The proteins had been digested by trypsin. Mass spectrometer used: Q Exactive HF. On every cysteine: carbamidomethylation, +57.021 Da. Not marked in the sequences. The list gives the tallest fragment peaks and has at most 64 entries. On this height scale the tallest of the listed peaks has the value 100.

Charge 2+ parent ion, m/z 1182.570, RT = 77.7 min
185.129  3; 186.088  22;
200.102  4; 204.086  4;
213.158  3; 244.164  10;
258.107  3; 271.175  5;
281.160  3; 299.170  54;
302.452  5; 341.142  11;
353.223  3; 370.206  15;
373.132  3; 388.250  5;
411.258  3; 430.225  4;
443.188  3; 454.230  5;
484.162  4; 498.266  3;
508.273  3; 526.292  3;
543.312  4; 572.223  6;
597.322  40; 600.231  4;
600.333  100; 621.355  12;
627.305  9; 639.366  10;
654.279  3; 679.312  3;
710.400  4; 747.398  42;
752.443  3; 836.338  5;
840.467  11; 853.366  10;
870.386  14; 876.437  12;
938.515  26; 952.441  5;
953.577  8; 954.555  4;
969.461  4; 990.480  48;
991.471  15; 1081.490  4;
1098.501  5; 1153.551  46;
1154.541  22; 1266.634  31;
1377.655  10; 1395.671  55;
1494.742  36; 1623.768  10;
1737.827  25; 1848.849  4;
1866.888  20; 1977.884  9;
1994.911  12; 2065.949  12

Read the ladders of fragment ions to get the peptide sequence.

Precursor m/z 1182.570, charge 2+, neutral mass 2363.125 Da.

y series (read from the C-terminus; start 19.018, water plus a proton):
y 388.250: +369.232 = a gap that this step does not resolve
y 600.333: +212.083 = a gap that could be D + P
y 747.398: +147.065 = F
y 876.437: +129.039 = E
y 990.480: +114.043 = N
y 1153.551: +163.071 = Y
y 1266.634: +113.083 = L/I
y 1395.671: +129.037 = E
y 1494.742: +99.071 = V
y 1623.768: +129.026 = E
y 1737.827: +114.059 = N
y 1866.888: +129.061 = E
Beyond the last y ion, up to the whole peptide (MH+): 497.24 = a gap that this step does not resolve

b series, N-terminal residue first, counted from a proton (1.007):
b2 186.088: +185.081 = a gap that could be A + N, or G + Q
b3 299.170: +113.082 = L/I
b4 370.206: +71.036 = A
b5 498.266: +128.060 = Q
b6 627.305: +129.039 = E
b8 870.386: +243.081 = a gap that could be D + Q, or E + N, or G + W
b9 969.461: +99.075 = V
b10 1098.501: +129.040 = E

The steps fix <185.081>LAQENEVELYNEF<212.083><369.232>, where a mass stands for residues that they leave open. Leu and Ile weigh the same, so both are written L.

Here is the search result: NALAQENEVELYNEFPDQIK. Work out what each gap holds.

Gap 185.081 -> NA (185.080)
Gap 212.083 -> PD (212.080)
Gap 369.232 -> QIK (369.238)
Peptide mass: 2363.128 Da (calculated).

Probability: 0.99
Labelled peaks:
ion	m/z
y5+	600.33
y11+	1395.67
b3+	299.17
y8+	990.48
y9+	1153.55
y6+	747.40
y12+	1494.74
y10+	1266.63
y14+	1737.83
b2+	186.09
y15+	1866.89
b4+	370.21
b8+	870.39
y7+	876.44
y16+	1994.91
y17+	2065.95
PDQ internal	341.14
b8-NH3+	853.37
y11-H2O+	1377.66
y13+	1623.77
b6+	627.31
y16-NH3+	1977.88
b9-NH3+	952.44
PDQI internal	454.23
b10+	1098.50
a3+	271.18
y3+	388.25
y15-H2O+	1848.85
b9+	969.46
AQ internal	200.10
b10-NH3+	1081.49
b3-H2O+	281.16
AL internal	185.13
b5+	498.27
ENE internal	373.13
QE internal	258.11
AQEN internal	443.19